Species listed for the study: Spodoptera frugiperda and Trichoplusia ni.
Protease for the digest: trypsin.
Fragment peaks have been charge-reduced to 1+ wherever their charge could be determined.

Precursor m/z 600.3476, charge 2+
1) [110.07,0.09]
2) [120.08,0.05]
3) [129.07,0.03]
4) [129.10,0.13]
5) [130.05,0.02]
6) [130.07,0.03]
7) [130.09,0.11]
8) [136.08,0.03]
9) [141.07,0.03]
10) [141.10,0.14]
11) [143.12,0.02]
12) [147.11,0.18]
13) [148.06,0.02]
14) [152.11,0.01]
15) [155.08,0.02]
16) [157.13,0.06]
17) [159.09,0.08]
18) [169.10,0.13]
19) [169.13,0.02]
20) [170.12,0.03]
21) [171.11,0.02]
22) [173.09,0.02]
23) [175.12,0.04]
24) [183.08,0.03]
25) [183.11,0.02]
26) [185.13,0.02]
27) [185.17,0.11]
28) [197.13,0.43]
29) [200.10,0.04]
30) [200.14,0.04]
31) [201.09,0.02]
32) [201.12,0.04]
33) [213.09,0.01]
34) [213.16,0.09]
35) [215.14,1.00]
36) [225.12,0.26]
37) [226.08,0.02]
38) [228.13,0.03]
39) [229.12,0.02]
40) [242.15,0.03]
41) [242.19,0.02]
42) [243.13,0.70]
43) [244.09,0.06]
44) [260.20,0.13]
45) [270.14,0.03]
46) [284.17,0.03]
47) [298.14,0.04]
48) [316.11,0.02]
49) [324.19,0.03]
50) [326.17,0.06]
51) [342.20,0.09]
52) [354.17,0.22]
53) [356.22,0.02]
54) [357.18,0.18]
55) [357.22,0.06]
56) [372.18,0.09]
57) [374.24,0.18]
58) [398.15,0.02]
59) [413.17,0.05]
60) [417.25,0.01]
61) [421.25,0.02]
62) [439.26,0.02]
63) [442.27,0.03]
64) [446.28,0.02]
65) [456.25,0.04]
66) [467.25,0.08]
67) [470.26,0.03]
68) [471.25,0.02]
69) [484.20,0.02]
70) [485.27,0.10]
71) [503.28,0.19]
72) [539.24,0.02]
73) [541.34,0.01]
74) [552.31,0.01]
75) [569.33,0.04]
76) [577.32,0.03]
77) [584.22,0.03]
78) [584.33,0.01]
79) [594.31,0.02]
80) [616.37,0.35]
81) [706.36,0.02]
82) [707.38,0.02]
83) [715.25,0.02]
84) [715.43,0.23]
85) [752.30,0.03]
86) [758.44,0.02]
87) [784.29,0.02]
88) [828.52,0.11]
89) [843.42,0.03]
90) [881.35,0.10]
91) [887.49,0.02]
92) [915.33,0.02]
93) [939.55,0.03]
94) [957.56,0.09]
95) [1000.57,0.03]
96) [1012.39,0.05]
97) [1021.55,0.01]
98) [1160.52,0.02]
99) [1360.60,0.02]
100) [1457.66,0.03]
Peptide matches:
1) ELELVIENLK	65%
2) ELELVIENIK	30%
I/L variants: identical fragment masses.
Ions assigned under the best match: 129.10 y1-H2O | 130.09 y1-NH3 | 147.11 y1 | 185.17 internal-LV-CO | 200.14 internal-NL-CO | 213.16 internal-LV | 215.14 a2 | 225.12 b2-H2O | 226.08 internal-EN-H2O | 228.13 internal-NL | 242.19 y2-H2O | 243.13 b2 | 244.09 internal-EN | 260.20 y2 | 324.19 internal-ELV-H2O | 342.20 internal-ELV | 354.17 b3-H2O | 356.22 internal-LEL | 357.18 internal-IEN | 357.22 y3-NH3 | 372.18 b3 | 374.24 y3 | 467.25 b4-H2O | 470.26 internal-IENL | 503.28 y4 | 584.33 b5 | 616.37 y5 | 715.43 y6 | 828.52 y7 | 939.55 y8-H2O | 957.56 y8